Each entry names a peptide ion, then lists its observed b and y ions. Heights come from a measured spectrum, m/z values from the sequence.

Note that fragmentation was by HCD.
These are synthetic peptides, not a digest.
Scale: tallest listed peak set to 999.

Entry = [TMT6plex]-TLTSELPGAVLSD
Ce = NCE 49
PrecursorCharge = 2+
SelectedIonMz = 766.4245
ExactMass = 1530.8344
(134.045, 50) y1
(221.077, 130) y2
(331.218, 280) b1
(444.302, 300) b2
(545.350, 280) b3
(632.382, 300) b4
(761.424, 999) b5
(874.508, 310) b6
(971.561, 10) b7
(1028.583, 50) b8
(1099.620, 10) b9
//

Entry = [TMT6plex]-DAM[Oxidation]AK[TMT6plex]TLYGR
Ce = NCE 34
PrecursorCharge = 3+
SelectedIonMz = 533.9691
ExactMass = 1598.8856
(175.119, 999) y1
(232.140, 136) y2
(345.197, 848) b1
(395.204, 91) y3
(416.234, 151) b2
(483.800, 197) y6^2
(496.286, 439) b5^2
(508.288, 288) y4
(519.319, 954) y7^2
(546.810, 681) b6^2
(563.270, 91) b3
(592.837, 45) y8^2
(603.352, 651) b7^2
(609.336, 121) y5
(628.355, 394) y9^2
(684.883, 257) b8^2
(713.394, 394) b9^2
//

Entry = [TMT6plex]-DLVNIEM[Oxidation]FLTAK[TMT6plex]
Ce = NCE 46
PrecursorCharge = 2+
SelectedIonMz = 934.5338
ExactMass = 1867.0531
(345.197, 999) b1
(376.276, 200) y1
(447.313, 200) y2
(458.281, 519) b2
(548.361, 120) y3
(557.350, 310) b3
(661.445, 50) y4
(671.393, 420) b4
(784.477, 80) b5
(808.513, 30) y5
(913.519, 80) b6
//

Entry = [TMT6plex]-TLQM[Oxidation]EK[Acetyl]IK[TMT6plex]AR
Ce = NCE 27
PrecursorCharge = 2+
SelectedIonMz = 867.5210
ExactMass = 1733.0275
(175.119, 909) y1
(246.156, 290) y2
(331.218, 999) b1
(444.302, 799) b2
(572.361, 789) b3
(603.414, 320) y3
(645.874, 110) y8^2
(702.416, 240) y9^2
(716.498, 270) y4
(719.396, 110) b4
(780.465, 290) b9^2
(848.439, 300) b5
(886.604, 829) y5
(1015.646, 230) y6
(1131.628, 150) b7
(1162.682, 150) y7
(1290.740, 230) y8
(1403.824, 270) y9
(1559.923, 190) b9
//

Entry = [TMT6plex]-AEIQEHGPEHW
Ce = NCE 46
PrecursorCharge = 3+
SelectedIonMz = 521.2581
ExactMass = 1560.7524
(205.097, 40) y1
(301.207, 210) b1
(342.156, 140) y2
(430.250, 999) b2
(469.251, 90) b6^2
(497.761, 60) b7^2
(543.334, 450) b3
(546.288, 10) b8^2
(568.251, 20) y4
(625.273, 50) y5
(671.393, 470) b4
(762.332, 10) y6
(800.435, 360) b5
(937.494, 20) b6
//

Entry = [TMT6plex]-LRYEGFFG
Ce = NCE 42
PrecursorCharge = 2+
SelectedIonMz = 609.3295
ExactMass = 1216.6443
(223.108, 999) y2
(343.254, 371) b1
(396.234, 525) b4^2
(424.745, 717) b5^2
(498.279, 269) b6^2
(499.355, 128) b2
(571.813, 38) b7^2
(662.419, 38) b3
(791.461, 166) b4
(848.483, 371) b5
(875.405, 90) y7
(995.551, 141) b6
//

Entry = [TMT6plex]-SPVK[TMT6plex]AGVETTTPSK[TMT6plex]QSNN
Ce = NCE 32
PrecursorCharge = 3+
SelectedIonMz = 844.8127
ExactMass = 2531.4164
(317.202, 451) b1
(435.794, 161) b4^2
(462.194, 32) y4
(471.313, 161) b5^2
(499.824, 193) b6^2
(502.272, 354) y7^2
(513.323, 32) b3
(549.358, 451) b7^2
(552.796, 97) y8^2
(613.879, 741) b8^2
(664.403, 483) b9^2
(714.927, 580) b10^2
(765.451, 999) b11^2
(819.452, 64) y5
(1003.537, 580) y7
(1036.122, 32) b14^2
(1104.585, 129) y8
(1108.618, 161) y17^2
(1205.632, 64) y9
(1306.680, 64) y10
(1435.723, 32) y11
//

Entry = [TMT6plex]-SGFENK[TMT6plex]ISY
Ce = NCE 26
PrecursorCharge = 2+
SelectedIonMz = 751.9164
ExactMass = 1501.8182
(317.202, 160) b1
(374.224, 70) b2
(521.292, 90) b3
(561.321, 410) b6^2
(617.863, 999) b7^2
(650.335, 260) b4
(661.379, 559) b8^2
(739.455, 80) y4
(764.378, 110) b5
(853.498, 240) y5
(982.541, 100) y6
(1129.609, 70) y7
(1186.631, 150) y8
//

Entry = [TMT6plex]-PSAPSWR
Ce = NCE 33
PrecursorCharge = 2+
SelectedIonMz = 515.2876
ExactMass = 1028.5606
(175.119, 999) y1
(327.223, 10) b1
(361.198, 80) y2
(414.255, 160) b2
(448.230, 10) y3
(485.292, 739) b3
(545.283, 250) y4
(582.345, 40) b4
(616.320, 90) y5
(669.377, 619) b5
(703.352, 120) y6
(855.456, 230) b6
//

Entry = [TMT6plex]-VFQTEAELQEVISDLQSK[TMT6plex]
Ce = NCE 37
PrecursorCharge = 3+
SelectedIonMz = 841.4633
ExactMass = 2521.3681
(329.239, 70) b1
(376.276, 380) y1
(463.308, 629) y2
(476.307, 70) b2
(591.366, 420) y3
(604.366, 150) b3
(704.450, 250) y4
(705.413, 160) b4
(819.477, 230) y5
(834.456, 400) b5
(905.493, 350) b6
(906.509, 729) y6
(1019.593, 300) y7
(1034.536, 999) b7
(1118.662, 90) y8
(1147.620, 390) b8
(1247.704, 50) y9
(1275.678, 70) b9
(1375.763, 20) y10
(1404.721, 90) b10
(1503.789, 40) b11
//

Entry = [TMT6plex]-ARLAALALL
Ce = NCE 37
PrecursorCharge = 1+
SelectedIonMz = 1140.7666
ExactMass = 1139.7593
(301.207, 500) b1
(457.308, 999) b2
(641.430, 307) b4
(684.465, 653) y7
(712.467, 615) b5
(825.551, 500) b6
(840.567, 269) y8
(896.588, 423) b7
(1009.672, 230) b8
//